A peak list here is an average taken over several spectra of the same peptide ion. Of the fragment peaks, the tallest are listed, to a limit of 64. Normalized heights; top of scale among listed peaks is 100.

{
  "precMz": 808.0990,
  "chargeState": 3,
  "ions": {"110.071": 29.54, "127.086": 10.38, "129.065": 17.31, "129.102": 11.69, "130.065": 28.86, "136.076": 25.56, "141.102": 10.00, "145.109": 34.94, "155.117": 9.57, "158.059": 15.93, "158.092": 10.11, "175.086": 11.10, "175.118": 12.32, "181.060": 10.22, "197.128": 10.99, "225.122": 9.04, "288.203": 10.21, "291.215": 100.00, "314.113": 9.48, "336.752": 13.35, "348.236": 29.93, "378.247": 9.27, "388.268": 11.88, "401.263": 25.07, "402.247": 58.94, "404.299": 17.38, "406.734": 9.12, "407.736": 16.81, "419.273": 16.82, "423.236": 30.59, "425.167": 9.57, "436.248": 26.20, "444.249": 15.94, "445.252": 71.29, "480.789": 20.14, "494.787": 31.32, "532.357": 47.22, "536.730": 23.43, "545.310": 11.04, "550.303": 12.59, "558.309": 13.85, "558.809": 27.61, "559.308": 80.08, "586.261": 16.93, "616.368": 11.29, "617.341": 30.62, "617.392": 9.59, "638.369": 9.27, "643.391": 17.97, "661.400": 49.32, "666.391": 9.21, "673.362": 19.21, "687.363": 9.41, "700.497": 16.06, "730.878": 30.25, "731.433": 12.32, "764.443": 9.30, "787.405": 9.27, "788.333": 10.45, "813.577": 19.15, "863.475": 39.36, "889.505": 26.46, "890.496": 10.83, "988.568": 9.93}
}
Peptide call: [iTRAQ4plex]-K[iTRAQ4plex]AENTGVELDDVW[Oxidation]ELQK[iTRAQ4plex] (firm, 99%)
Monoisotopic mass: 2421.2753 Da; Cleavages seen: 12 of 16
Marked peaks:
ion	m/z
y1+	291.215
y2+	419.273
y3+	532.357
y4+	661.400
y5+	863.475
b3+	617.392
b4+	731.433
b6+	889.505
b6++	445.252
b7+	988.568
b7++	494.787
b8++	559.308
b10++	673.362
b11++	730.878
y2-H2O+	401.263
y2-NH3+	402.247
y4-H2O+	643.391
y5-H2O++	423.236
b5-H2O++	407.736
b6-H2O++	436.248
b8-H2O++	550.303
intact tag	145.109
b6+ M+1	890.496

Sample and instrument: The biological source of the sample is Plasmodium falciparum. Acquired with HCD fragmentation.